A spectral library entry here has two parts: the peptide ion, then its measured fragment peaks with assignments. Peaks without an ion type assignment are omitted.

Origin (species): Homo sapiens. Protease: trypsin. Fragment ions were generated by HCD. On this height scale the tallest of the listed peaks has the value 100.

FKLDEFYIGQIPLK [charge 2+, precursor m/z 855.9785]
120.0807 24 "imm(F)"
129.1022 100 "y1-H2O"
130.0867 5 "y1-NH3"
136.0759 14 "imm(Y)"
147.1126 27 "y1"
183.1494 15 "IP-CO internal"
211.1442 11 "IP internal"
260.1955 5 "y2"
276.1700 36 "b2"
339.2394 4 "y3-H2O"
357.2485 94 "y3"
371.2454 4 "b3-H2O"
389.2515 22 "b3"
392.1437 5 "DEF internal"
470.3330 15 "y4"
504.2814 4 "b4"
555.2086 4 "DEFY internal"
633.3232 11 "b5"
655.4158 36 "y6"
768.5009 17 "y7"
780.3901 6 "b6"
782.4366 13 "y13++"
931.5593 22 "y8"
1056.5387 14 "b8"
1078.6183 21 "y9"
1207.6697 14 "y10"
1241.6230 10 "b10"
1322.6892 25 "y11"
1354.7198 18 "b11"
1435.7885 36 "y12"
Est. probability: 0.99

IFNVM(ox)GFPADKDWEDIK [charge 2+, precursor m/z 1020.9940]
120.0810 12 "imm(F)"
129.1024 15 "y1-H2O"
130.0865 10 "y1-NH3"
147.1130 20 "y1"
186.1238 13 "NV-CO internal"
214.1187 7 "NV internal"
233.1650 20 "a2"
260.1971 46 "y2"
261.1596 27 "b2"
262.1190 12 "FN internal"
352.1328 6 "M(ox)GF internal"
375.2004 60 "b3"
412.2197 7 "PADK internal"
446.2762 16 "a4"
474.2732 17 "b4"
504.2678 8 "y4"
508.2212 6 "FNVM(ox) internal"
621.3061 9 "b5"
678.3314 8 "b6"
690.3474 33 "y5"
713.3215 8 "PADKDW internal"
784.3599 6 "y13++"
784.8583 7 "y13++ isotope"
797.4028 5 "a7"
805.3705 12 "y6"
808.3713 13 "b7-NH3"
825.3937 20 "b7"
858.9160 8 "y15-CH4SO++"
859.4144 13 "y15-CH4SO++ isotope"
890.9158 13 "y15++"
891.4150 22 "y15++ isotope"
933.4656 22 "y7"
988.9924 47 "precursor-CH4SO++"
989.4941 70 "precursor-CH4SO++ isotope"
1012.4784 6 "precursor-NH3++"
1048.4945 8 "y8"
1216.5852 100 "y10"
1219.5771 6 "b11-NH3"
1351.6409 5 "b12"
1352.6494 6 "b12 isotope"
1363.6547 9 "y11"
1420.6777 32 "y12"
1421.6782 35 "y12 isotope"
1503.7170 16 "y13-CH4SO"
1567.7092 16 "y13"
1717.7869 6 "b15-CH4SO"
1718.7775 7 "b15-CH4SO isotope"
1781.7819 9 "b15"
Est. probability: 0.99

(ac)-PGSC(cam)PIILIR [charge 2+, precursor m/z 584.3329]
112.0760 64 "a1"
133.0433 9 "imm(C(cam))"
140.0708 1 "b1"
169.0978 5 "a2"
175.1195 9 "y1"
179.0822 15 "b2-H2O"
183.1492 3 "PI-CO internal"
197.0928 15 "b2"
211.1452 2 "PI internal"
248.0726 1 "SC(cam) internal"
256.1295 2 "a3"
266.1145 8 "b3-H2O"
284.1251 13 "b3"
288.2038 4 "y2"
324.2297 2 "PII internal"
362.7590 8 "y6++"
384.2627 1 "y3-NH3"
401.2891 9 "y3"
416.1619 7 "a4"
426.1458 8 "b4-H2O"
437.3134 2 "PIIL internal"
442.7748 9 "y7++"
444.1556 7 "b4"
514.3738 12 "y4"
575.3271 4 "precursor-H2O++"
627.4573 8 "y5"
654.2960 3 "b6"
707.4827 2 "y6-NH3"
724.5095 100 "y6"
767.3835 2 "b7"
867.5224 1 "y7-NH3"
884.5399 19 "y7"
971.5741 34 "y8"
1010.5799 3 "y9-H2O"
1028.5940 66 "y9"
Est. probability: 0.99

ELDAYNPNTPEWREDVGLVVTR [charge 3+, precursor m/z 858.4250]
187.0708 6 "DA internal"
201.1233 8 "VT internal"
207.1117 8 "AY-CO internal"
212.1032 9 "NP internal"
215.1392 48 "a2"
225.1233 32 "b2-H2O"
229.1182 9 "LD internal"
235.1075 6 "AY internal"
243.1334 10 "b2"
278.1142 7 "YN internal"
300.1556 6 "LDA internal"
313.1521 9 "PNT internal"
340.1504 49 "b3-H2O"
350.1366 6 "DAY internal"
358.1615 20 "b3"
401.2027 4 "a4"
411.1877 30 "b4-H2O"
429.1973 13 "b4"
564.2643 5 "a5"
574.2523 5 "b5-H2O"
592.2643 6 "b5"
644.4075 9 "y6"
665.3713 9 "y11++"
743.4806 28 "y7"
778.4180 19 "y13++"
828.9371 7 "y14++"
829.4385 8 "y14++ isotope"
885.9524 5 "y15++"
925.9773 8 "y16-NH3++"
934.4873 100 "y16++"
982.4897 5 "y17-H2O++"
982.9918 7 "y17-NH3++"
987.5385 5 "y9"
991.5106 40 "y17++"
1064.5289 5 "y18-NH3++"
1073.0427 23 "y18++"
1108.5582 9 "y19++"
1109.0654 14 "y19++ isotope"
1166.0828 12 "y20++"
Est. probability: 0.99